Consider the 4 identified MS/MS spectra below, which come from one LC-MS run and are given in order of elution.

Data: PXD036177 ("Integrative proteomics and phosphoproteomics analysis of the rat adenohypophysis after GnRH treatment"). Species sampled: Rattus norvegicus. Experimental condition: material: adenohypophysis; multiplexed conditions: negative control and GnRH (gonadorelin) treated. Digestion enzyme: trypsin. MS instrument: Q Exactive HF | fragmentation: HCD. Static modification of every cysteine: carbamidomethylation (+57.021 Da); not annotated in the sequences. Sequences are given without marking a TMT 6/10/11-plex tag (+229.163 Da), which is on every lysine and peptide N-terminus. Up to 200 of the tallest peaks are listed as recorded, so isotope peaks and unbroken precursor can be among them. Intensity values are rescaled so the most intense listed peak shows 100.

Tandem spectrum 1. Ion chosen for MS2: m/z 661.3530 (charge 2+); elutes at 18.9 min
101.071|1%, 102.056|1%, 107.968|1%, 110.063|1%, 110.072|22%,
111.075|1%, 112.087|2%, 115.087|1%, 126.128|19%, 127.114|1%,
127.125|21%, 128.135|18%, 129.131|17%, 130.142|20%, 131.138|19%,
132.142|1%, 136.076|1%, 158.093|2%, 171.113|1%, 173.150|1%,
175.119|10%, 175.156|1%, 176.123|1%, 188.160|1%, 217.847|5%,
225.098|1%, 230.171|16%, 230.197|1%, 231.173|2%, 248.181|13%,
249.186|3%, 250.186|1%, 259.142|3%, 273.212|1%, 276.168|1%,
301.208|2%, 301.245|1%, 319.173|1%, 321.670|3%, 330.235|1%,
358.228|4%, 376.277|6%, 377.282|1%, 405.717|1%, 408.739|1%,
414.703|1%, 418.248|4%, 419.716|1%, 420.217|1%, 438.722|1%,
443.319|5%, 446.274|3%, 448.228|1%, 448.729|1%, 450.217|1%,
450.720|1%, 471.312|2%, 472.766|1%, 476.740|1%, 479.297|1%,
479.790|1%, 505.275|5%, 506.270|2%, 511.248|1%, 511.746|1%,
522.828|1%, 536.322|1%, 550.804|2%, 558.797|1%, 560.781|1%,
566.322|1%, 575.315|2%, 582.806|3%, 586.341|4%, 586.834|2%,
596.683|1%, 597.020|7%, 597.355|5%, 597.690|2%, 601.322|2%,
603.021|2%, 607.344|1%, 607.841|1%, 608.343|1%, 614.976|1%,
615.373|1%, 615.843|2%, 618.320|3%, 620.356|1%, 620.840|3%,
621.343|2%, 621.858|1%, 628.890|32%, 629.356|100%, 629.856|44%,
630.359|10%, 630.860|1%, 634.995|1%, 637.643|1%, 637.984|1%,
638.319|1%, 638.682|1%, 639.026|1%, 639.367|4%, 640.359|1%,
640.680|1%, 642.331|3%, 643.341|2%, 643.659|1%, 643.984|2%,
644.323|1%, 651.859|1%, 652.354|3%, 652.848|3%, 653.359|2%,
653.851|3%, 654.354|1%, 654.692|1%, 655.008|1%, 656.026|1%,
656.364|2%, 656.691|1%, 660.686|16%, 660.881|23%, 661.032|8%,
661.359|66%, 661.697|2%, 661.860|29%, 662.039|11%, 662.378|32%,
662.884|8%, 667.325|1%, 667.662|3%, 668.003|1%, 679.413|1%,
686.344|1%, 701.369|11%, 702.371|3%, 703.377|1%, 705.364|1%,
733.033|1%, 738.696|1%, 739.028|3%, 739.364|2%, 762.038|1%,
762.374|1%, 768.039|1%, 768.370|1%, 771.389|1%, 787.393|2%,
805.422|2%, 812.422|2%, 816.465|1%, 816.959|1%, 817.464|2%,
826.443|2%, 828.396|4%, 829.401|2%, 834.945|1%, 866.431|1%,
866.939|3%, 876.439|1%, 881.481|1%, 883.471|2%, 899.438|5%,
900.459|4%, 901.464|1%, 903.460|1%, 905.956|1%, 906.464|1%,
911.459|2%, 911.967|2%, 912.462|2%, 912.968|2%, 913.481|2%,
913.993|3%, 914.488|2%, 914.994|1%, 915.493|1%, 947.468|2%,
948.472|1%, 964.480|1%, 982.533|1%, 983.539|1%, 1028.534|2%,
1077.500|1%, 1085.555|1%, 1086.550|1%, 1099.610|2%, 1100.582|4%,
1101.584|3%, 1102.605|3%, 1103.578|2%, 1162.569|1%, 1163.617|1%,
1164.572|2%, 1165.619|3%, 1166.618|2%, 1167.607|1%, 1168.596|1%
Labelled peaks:
175.119 → y1+ +R
276.168 → y2+ +T
446.274 → y4+ +AV
575.315 → y5+ +E
964.480 → y8+ +IM[Oxidation]E
358.228 → b1+ +Q
471.312 → b2+ +I
876.439 → b5+ +M[Oxidation]EE
947.468 → b6+ +A
158.093 → y1-NH3+
259.142 → y2-NH3+
686.344 → y6-H2O+
787.393 → y7-CH4SO+
601.322 → b3-NH3+
883.471 → b6-CH4SO+
982.533 → b7-CH4SO+
1028.534 → b7-H2O+
330.235 → a1+
443.319 → a2+
629.356 → parent-CH4SO++
652.354 → parent-H2O++
101.071 → imm. Q
102.056 → imm. E
112.087 → imm. R-NH3
230.171 → cleaved tag
126.128 → reporter
127.125 → reporter
128.135 → reporter
129.131 → reporter
130.142 → reporter
131.138 → reporter
132.142 → reporter iso1
176.123 → y1+ iso1
231.173 → cleaved tag iso1
629.856 → parent-CH4SO++ iso1
630.359 → parent-CH4SO++ iso2
630.860 → parent-CH4SO++ iso3
948.472 → b6+ iso1
983.539 → b7-CH4SO+ iso1
Peptide candidates: {"QIM[Oxidation]EEAVTR": 0.90}
Share of listed intensity explained: 40% | Bonds covered: 7 of 8

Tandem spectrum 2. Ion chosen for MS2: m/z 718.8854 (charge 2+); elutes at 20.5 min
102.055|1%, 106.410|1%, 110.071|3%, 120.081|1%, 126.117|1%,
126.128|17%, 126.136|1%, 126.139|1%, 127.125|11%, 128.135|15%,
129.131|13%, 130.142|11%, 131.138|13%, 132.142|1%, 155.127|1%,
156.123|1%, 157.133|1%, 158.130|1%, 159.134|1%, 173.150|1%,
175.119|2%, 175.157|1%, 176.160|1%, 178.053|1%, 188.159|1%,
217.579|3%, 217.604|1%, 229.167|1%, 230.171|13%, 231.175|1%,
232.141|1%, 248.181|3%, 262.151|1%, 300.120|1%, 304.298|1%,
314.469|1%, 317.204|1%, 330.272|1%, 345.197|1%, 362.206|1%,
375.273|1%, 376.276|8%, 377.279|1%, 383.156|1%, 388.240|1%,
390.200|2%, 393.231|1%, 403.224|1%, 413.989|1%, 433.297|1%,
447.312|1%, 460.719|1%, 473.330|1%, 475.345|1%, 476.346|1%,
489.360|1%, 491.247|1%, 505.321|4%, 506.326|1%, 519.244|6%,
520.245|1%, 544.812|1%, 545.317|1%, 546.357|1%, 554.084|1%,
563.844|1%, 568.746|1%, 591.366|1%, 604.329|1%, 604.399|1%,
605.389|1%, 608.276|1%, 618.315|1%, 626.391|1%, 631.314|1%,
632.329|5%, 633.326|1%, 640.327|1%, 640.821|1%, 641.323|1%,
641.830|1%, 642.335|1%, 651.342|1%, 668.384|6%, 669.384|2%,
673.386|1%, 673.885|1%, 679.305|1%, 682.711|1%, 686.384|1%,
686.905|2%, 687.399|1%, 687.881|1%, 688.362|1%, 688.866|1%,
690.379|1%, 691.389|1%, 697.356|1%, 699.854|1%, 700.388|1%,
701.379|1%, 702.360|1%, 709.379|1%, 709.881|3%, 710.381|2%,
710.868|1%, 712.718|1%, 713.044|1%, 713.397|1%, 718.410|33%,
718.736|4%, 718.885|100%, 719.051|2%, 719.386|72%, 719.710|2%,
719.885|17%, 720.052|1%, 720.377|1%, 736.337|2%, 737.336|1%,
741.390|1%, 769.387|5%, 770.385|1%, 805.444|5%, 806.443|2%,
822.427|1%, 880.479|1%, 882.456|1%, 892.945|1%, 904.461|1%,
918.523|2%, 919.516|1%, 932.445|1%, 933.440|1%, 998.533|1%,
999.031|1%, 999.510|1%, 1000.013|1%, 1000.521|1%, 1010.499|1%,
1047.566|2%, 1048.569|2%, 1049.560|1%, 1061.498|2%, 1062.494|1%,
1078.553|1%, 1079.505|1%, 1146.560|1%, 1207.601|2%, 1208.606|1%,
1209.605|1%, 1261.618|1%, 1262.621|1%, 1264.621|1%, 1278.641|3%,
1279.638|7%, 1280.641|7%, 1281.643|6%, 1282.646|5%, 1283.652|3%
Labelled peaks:
376.276 → y1+ +K
505.321 → y2+ +E
668.384 → y3+ +Y
805.444 → y4+ +H
403.224 → y4++
918.523 → y5+ +L
1047.566 → y6+ +E
390.200 → b1+ +C
519.244 → b2+ +E
632.329 → b3+ +L
769.387 → b4+ +H
932.445 → b5+ +Y
1061.498 → b6+ +E
362.206 → a1+
491.247 → a2+
604.329 → a3+
741.390 → a4+
904.461 → a5+
709.881 → parent-H2O++
718.885 → parent++
102.055 → imm. E
110.071 → imm. H
230.171 → cleaved tag
126.117 → reporter
126.128 → reporter
126.136 → reporter
127.125 → reporter
128.135 → reporter
129.131 → reporter
130.142 → reporter
131.138 → reporter
132.142 → reporter iso1
231.175 → cleaved tag iso1
377.279 → y1+ iso1
506.326 → y2+ iso1
520.245 → b2+ iso1
633.326 → b3+ iso1
669.384 → y3+ iso1
710.381 → parent-H2O++ iso1
719.386 → parent++ iso1
719.885 → parent++ iso2
770.385 → b4+ iso1
806.443 → y4+ iso1
1048.569 → y6+ iso1
1062.494 → b6+ iso1
Peptide candidates: {"CELHYEK": 0.99}
Share of listed intensity explained: 70% | Bonds covered: 6 of 6

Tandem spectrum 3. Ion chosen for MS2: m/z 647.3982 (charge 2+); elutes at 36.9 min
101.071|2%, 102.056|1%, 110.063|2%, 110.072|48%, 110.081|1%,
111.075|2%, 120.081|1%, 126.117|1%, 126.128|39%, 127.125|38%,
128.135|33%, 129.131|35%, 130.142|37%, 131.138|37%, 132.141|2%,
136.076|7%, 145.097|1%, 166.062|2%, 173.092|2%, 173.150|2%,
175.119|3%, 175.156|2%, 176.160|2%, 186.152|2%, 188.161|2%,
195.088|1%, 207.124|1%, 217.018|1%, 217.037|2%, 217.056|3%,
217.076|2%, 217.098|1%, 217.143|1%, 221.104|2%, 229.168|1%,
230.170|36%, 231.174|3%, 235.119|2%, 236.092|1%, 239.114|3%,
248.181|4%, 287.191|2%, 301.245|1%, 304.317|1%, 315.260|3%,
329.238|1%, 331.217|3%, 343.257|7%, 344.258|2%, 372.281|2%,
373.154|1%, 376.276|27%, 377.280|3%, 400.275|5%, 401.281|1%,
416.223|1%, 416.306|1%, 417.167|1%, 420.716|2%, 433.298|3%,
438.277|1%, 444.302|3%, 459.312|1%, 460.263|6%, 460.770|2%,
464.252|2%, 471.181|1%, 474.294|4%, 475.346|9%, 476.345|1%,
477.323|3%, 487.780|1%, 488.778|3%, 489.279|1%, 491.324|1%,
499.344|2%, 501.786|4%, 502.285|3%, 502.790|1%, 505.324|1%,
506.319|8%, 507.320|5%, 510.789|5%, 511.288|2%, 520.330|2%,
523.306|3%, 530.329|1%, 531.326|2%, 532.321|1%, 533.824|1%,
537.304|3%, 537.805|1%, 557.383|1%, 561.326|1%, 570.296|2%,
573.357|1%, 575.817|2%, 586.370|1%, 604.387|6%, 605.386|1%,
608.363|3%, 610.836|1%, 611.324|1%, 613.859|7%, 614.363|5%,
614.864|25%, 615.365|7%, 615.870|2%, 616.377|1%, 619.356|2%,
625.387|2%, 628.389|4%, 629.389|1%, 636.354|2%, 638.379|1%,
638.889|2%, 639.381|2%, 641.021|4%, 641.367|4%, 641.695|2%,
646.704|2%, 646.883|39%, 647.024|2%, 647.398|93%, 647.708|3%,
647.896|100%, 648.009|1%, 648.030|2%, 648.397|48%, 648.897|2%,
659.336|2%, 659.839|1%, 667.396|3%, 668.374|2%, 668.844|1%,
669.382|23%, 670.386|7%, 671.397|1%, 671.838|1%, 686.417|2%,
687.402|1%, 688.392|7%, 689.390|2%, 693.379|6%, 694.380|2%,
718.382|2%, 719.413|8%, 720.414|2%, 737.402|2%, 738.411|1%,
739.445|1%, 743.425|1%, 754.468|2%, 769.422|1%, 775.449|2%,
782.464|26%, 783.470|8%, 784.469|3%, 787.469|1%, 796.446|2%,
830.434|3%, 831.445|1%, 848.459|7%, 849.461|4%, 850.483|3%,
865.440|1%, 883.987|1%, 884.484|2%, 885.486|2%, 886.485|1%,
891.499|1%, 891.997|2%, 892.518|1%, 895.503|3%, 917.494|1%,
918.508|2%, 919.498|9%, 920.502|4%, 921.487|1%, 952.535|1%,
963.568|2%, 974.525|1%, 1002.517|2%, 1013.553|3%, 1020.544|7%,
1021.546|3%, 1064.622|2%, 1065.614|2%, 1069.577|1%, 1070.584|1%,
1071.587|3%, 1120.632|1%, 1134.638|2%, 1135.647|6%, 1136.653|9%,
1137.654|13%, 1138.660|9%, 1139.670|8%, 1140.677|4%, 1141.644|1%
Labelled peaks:
376.276 → y1+ +K
608.363 → y3+ +TM
737.402 → y4+ +E
850.483 → y5+ +I
963.568 → y6+ +I
331.217 → b1+ +T
444.302 → b2+ +I
557.383 → b3+ +I
686.417 → b4+ +E
787.469 → b5+ +T
918.508 → b6+ +M
416.306 → a2+
638.379 → parent-H2O++
638.889 → parent-NH3++
102.056 → imm. E
230.170 → cleaved tag
126.117 → reporter
126.128 → reporter
127.125 → reporter
128.135 → reporter
129.131 → reporter
130.142 → reporter
131.138 → reporter
132.141 → reporter iso1
231.174 → cleaved tag iso1
377.280 → y1+ iso1
738.411 → y4+ iso1
Peptide candidates: {"TIIETMK": 0.90}
Share of listed intensity explained: 28% | Bonds covered: 6 of 6

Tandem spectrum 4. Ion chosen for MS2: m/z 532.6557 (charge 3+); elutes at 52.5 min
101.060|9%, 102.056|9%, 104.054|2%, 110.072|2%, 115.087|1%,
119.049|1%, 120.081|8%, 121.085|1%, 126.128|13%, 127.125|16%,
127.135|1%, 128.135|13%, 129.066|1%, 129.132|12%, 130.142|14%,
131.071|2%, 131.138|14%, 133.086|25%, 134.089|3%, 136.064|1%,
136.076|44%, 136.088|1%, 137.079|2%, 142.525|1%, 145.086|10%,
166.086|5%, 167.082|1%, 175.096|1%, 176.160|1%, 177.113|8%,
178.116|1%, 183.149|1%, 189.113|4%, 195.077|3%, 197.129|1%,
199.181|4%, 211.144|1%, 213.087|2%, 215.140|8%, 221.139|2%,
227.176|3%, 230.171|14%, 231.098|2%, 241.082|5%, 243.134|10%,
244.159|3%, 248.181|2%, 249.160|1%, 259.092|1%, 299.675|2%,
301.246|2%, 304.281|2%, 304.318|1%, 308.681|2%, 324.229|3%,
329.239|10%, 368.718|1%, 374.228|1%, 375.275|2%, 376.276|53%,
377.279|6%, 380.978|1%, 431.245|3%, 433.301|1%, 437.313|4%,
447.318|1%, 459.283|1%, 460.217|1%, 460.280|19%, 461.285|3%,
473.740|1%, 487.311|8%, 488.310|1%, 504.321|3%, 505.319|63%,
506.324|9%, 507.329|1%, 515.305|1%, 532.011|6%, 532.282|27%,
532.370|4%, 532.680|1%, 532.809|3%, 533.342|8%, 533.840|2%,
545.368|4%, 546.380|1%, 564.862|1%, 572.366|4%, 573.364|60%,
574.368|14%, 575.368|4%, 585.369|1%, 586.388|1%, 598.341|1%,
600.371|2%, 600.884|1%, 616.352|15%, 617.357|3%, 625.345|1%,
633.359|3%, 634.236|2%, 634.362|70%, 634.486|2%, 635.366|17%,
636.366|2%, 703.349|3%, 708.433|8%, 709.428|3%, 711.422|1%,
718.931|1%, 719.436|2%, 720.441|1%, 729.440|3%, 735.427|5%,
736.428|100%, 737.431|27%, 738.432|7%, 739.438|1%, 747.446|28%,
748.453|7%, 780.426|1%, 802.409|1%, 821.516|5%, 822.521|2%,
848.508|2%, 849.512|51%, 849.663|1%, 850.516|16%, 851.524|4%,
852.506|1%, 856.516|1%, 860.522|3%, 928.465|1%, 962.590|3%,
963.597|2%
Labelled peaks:
376.276 → y1+ +K
505.319 → y2+ +E
634.362 → y3+ +E
747.446 → y4+ +L
374.228 → y4++
329.239 → b1+ +V
460.280 → b2+ +M
573.364 → b3+ +L
736.428 → b4+ +Y
849.512 → b5+ +L
962.590 → b6+ +L
487.311 → y2-H2O+
244.159 → y2-H2O++
616.352 → y3-H2O+
308.681 → y3-H2O++
729.440 → y4-H2O+
301.246 → a1+
545.368 → a3+
708.433 → a4+
821.516 → a5+
199.181 → int. LL-CO
215.140 → int. LE-CO
227.176 → int. LL
231.098 → int. EE-CO
241.082 → int. EE-H2O
243.134 → int. LE
259.092 → int. EE
102.056 → imm. E
104.054 → imm. M
136.076 → imm. Y
230.171 → cleaved tag
126.128 → reporter
127.125 → reporter
127.135 → reporter
128.135 → reporter
129.132 → reporter
130.142 → reporter
131.138 → reporter
137.079 → imm. Y iso1
377.279 → y1+ iso1
461.285 → b2+ iso1
488.310 → y2-H2O+ iso1
506.324 → y2+ iso1
507.329 → y2+ iso2
574.368 → b3+ iso1
575.368 → b3+ iso2
617.357 → y3-H2O+ iso1
635.366 → y3+ iso1
636.366 → y3+ iso2
737.431 → b4+ iso1
738.432 → b4+ iso2
739.438 → b4+ iso3
748.453 → y4+ iso1
822.521 → a5+ iso1
850.516 → b5+ iso1
851.524 → b5+ iso2
963.597 → b6+ iso1
Peptide candidates: {"VMLYLLEEK": 0.99}
Share of listed intensity explained: 78% | Bonds covered: 8 of 8